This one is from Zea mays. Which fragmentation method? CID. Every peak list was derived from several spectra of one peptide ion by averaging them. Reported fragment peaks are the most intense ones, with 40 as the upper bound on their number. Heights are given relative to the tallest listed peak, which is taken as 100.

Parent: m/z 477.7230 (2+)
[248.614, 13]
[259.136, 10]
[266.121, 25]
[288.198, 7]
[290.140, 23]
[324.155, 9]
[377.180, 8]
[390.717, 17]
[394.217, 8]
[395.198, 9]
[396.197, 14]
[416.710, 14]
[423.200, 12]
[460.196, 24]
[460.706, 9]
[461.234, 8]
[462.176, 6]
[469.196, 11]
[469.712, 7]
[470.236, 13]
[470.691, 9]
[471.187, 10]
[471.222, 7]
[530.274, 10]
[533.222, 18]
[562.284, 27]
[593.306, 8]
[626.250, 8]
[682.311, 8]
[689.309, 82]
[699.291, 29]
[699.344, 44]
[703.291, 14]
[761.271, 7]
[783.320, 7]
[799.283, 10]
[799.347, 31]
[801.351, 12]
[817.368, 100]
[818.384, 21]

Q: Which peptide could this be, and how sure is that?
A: HQGVQDDR
Est. probability: 0.99

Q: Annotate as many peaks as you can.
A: {"y2": 290.140, "y4": 533.222, "y6": 689.309, "y7": 817.368, "b2": 266.121, "y7-H2O": 799.347, "precursor-NH3²⁺": 469.196, "y7 iso1": 818.384}

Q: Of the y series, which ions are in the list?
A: y2, y4, y6 and y7.

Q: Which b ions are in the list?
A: b2.

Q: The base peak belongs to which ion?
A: m/z 817.368 is y7: the last 7 residues (QGVQDDR), charge 1+.